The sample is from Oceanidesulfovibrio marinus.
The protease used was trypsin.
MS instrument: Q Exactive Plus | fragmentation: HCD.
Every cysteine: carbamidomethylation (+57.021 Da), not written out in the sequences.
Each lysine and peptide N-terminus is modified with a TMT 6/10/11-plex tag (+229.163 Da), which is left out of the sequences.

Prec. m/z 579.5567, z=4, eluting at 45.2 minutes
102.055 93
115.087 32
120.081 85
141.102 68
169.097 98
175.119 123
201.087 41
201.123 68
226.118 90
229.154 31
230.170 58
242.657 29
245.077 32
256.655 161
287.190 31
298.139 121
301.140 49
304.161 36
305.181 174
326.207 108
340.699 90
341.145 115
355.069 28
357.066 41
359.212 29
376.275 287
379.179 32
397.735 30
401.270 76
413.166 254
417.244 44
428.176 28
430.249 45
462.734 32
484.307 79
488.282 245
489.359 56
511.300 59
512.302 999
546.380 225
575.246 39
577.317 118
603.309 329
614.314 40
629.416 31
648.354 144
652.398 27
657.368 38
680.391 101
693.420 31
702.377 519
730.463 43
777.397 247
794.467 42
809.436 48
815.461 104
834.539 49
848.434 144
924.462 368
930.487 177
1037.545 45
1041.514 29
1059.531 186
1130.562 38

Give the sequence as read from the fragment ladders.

Precursor m/z = 579.5567, charge = 4+, neutral mass = 2314.198 Da.

y series, reading in from the C-terminus, initial value water plus a proton (19.018):
y1 376.275: +357.257 = K(+229.16)
y2 489.359: +113.084 = L/I
y3 546.380: +57.021 = G
y4 693.420: +147.040 = M(+15.99)
y5 794.467: +101.047 = T
From the last y ion to the intact peptide (MH+): 1520.74 = an open gap

Beginning at a proton (1.007), read the b ions from the N-terminus:
b1 359.212: +358.205 = E with the terminal +229.16
b2 430.249: +71.037 = A
b3 577.317: +147.068 = F
b4 648.354: +71.037 = A
b5 777.397: +129.043 = E
b6 848.434: +71.037 = A

Between the cleavages of b 848.434 and y 794.467, by the precursor mass: 673.31 = an open gap

The steps fix EAFAEA[673.31 Da]TM(ox)GLK, where a mass stands for residues that they leave open. Each L may be isoleucine.

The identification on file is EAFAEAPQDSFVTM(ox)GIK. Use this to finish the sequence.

673.31 = PQDSFV (calculated 673.307)
Calculated mass 2314.192 Da; observed 2314.198 Da.

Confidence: 99%
Explained peaks:
m/z 376.275: y1
m/z 777.397: b5
m/z 546.380: y3
m/z 848.434: b6
m/z 648.354: b4
m/z 298.139: int. EAP
m/z 577.317: b3
m/z 341.145: int. PQD
m/z 102.055: Imm-E
m/z 120.081: Imm-F
m/z 230.170: tag ion
m/z 489.359: y2
m/z 430.249: b2
m/z 730.463: y5-CH4SO
m/z 794.467: y5
m/z 575.246: int. PQDSF
m/z 629.416: y4-CH4SO
m/z 693.420: y4
m/z 397.735: y5++
m/z 359.212: b1
m/z 428.176: int. PQDS
Probably mixed in: GPQPAEDIVDALER, 3+, precursor 580.31. Ions: y1 175.119, y2 304.161, y3 417.244, y4 488.282, b3 512.302, y5 603.309, b5 680.391, y6 702.377, b6 809.436, y7 815.461, b7 924.462, y8 930.487, b8 1037.545, y9 1059.531, y10 1130.562